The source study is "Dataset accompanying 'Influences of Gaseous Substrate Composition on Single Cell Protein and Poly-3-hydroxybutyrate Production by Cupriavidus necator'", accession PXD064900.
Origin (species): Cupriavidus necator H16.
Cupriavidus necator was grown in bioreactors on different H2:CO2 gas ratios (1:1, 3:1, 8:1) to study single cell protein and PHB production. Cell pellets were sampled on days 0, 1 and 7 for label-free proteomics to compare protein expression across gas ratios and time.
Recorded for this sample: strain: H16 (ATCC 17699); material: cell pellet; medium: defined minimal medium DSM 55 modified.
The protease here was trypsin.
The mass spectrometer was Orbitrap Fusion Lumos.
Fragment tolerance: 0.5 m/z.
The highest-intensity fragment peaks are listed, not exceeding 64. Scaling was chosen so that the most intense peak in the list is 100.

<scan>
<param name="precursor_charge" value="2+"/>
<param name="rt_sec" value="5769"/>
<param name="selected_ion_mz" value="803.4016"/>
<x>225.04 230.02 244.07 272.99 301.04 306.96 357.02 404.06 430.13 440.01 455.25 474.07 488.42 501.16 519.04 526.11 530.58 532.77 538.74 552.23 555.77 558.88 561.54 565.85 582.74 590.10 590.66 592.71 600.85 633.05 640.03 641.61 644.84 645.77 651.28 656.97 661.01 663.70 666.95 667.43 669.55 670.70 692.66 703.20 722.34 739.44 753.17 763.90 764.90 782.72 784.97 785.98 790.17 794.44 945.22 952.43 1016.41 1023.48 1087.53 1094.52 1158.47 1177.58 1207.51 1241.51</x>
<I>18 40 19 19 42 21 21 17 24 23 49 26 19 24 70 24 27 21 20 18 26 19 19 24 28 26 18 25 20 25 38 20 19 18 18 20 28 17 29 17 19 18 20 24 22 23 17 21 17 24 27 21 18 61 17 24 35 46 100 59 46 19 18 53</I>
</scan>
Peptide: TGAAM(ox)AAAELALAGM(ox)PK (confidence 0.99)
PTMs: oxidation on M5 and oxidation on M15; Theoretical neutral mass: 1604.7902 Da; Cleavages seen: 8 of 16; Protein match: Protein translocase subunit SecA (secA, Q0K6N3); Stretches of unproven order: T1-A3, A8-E9, A11-M15, P16-K17
Peaks accounted for: [(244.07, "y2"), (703.20, "y7"), (1016.41, "y10"), (1087.53, "y11"), (1158.47, "y12"), (230.02, "b3"), (301.04, "b4"), (590.10, "b7"), (790.17, "b9"), (272.99, "a4"), (430.13, "y4-H2O or b5-H2O"), (501.16, "y5-H2O or b6-H2O"), (519.04, "y5 or b6"), (794.44, "precursor-H2O^2")]